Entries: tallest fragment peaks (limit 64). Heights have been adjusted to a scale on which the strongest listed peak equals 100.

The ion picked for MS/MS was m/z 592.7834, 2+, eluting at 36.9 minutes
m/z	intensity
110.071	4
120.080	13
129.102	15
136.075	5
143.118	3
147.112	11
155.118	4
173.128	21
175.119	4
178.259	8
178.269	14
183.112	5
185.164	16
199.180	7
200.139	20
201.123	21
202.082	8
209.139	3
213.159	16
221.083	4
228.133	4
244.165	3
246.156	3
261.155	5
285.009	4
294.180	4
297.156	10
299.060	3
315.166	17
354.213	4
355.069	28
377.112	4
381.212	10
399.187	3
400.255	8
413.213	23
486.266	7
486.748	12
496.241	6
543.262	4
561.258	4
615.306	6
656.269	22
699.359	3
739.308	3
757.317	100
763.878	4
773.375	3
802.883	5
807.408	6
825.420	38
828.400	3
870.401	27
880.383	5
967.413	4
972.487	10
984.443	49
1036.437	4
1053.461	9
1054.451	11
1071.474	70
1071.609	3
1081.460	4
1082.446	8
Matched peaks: 147.112 (y1); 294.180 (y2); 381.212 (y3); 496.241 (y4); 656.269 (y5); 757.317 (y6); 870.401 (y7); 984.443 (y8); 1071.474 (y9); 201.123 (b2); 315.166 (b3); 129.102 (y1-H2O); 739.308 (y6-H2O); 967.413 (y8-NH3); 1053.461 (y9-H2O); 1054.451 (y9-NH3); 183.112 (b2-H2O); 297.156 (b3-H2O); 173.128 (a2); 200.139 (int NI-CO); 202.082 (int SN); 228.133 (int NI); 377.112 (int TC[+57.0215]D); 120.080 (imm F)
Suggested sequence: ISNITC[+57.0215]DSFK (99%)
Modifications: carbamidomethylation on C6; Intensity explained: 60%; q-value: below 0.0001; Source protein: Phytanoyl-CoA 2-hydroxylase interacting protein like (PHYHIPL, A0A096P572); Stretches of unproven order: none

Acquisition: The sample: organism: Papio (baboon). Proteolytic enzyme: trypsin. MS/MS on Orbitrap Fusion Lumos, fragmentation by HCD.